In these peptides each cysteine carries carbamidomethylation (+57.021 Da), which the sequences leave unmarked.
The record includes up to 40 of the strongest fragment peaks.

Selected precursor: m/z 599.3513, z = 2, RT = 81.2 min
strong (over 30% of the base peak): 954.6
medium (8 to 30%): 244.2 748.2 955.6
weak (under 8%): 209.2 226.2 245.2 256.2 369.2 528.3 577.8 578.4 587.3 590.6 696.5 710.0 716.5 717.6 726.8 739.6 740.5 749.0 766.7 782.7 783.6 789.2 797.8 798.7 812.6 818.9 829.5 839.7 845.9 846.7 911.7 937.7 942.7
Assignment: (+43.01)-VLLLNSRDPK (90%)
Chemical formula: C52H92N16O16
Calculated mass: 1196.6877 Da
Matched intensity: 73%
Bond coverage: 3 of 9
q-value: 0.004
Observed mass: 1196.688 Da
Order taken from the database: V1-L3, N5-D8, P9-K10
Peak identities:
b8 954.6
b8 isotope 955.6
y2 244.2
y2-H2O 226.2
precursor-H2O(2+) 590.6
y6 716.5
y7 829.5
b8-NH3 937.7
y6 isotope 717.6

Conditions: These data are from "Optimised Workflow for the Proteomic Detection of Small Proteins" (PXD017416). Derived from Bacillus subtilis subsp. subtilis str. 168. Recorded for this sample: strain: 168 trp+; material: cells; extract: Lys-C digest; method: LTQ Orbitrap Elite, CID. Fragmentation mode: CID. Fragments were measured at unit resolution, so match them within 0.5 m/z.